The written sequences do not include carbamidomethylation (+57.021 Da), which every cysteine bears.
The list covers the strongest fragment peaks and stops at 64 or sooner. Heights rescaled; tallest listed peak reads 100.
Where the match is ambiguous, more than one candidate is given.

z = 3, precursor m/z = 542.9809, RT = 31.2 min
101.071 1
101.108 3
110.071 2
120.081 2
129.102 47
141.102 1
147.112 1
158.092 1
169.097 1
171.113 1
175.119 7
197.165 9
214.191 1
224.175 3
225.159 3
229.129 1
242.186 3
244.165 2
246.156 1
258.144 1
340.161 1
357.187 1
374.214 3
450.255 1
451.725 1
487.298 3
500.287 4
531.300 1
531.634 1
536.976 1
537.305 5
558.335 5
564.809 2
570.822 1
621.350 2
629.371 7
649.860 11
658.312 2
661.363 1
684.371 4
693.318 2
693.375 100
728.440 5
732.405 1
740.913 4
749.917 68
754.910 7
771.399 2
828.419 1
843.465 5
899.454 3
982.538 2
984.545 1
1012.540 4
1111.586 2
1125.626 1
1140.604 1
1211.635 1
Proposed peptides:
#1 KLSGLERDVAAIQAR - near certain
Elemental formula: C69H123N23O22; Calculated mass: 1625.9213 Da; Mass error: -0.3 ppm; Matched intensity: 73%; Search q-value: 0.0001; Organism: Homo sapiens; Order not fixed by the main ion series: none
Fragment matches:
- 101.071: imm Q
- 101.108: a1+
- 158.092: y1-NH3+
- 171.113: GL internal
- 175.119: y1+
- 214.191: a2+
- 224.175: b2-H2O+
- 225.159: b2-NH3+
- 229.129: y2-NH3+
- 242.186: b2+
- 246.156: y2+
- 258.144: LSG internal
- 357.187: y3-NH3+
- 374.214: y3+
- 450.255: b8++
- 487.298: y4+
- 500.287: y9++
- 536.976: precursor-H2O+++
- 537.305: precursor-NH3+++
- 558.335: y5+
- 564.809: y10++
- 570.822: b11++
- 621.350: y11++
- 629.371: y6+
- 649.860: y12++
- 684.371: y13-H2O++
- 693.375: y13++
- 728.440: y7+
- 740.913: y14-H2O++
- 749.917: y14++
- 843.465: y8+
- 982.538: y9-NH3+
- 1111.586: y10-NH3+

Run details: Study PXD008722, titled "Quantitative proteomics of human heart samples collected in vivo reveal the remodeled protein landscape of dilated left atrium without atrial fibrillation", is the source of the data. Sample from Homo sapiens. Recorded for this sample: material: right atrium biopsy; clinical group: mitral valve regurgitation; fraction: 3. Digest: trypsin. Instrument = Q Exactive; fragmentation = HCD.